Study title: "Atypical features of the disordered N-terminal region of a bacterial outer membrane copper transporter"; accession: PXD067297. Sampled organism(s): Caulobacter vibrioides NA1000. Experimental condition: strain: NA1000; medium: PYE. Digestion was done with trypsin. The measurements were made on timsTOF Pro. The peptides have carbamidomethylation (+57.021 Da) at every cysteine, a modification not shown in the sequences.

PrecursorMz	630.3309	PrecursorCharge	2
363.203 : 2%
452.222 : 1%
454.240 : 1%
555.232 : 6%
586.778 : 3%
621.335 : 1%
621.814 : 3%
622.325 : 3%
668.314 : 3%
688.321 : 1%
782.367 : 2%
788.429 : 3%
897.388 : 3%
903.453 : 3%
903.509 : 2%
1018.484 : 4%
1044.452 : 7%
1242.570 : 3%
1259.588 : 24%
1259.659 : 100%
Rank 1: KLDDGGGSELIR
Probability: 90%
PTMs: none
Precursor mass error: -3.6 ppm
Matched intensity: 66%
Cleavages seen: 3 of 11
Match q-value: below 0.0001
Protein: Regulatory protein VirG (CCNA_01240, A0A0H3C6V8)
Residues: 226-237
Neutral mass: 1258.647 Da
Labelled peaks: {"452.222": "y9²⁺", "621.335": "prec-H2O²⁺", "621.814": "prec-NH3²⁺", "788.429": "y8", "903.453": "y9", "1018.484": "y10", "1259.659": "prec"}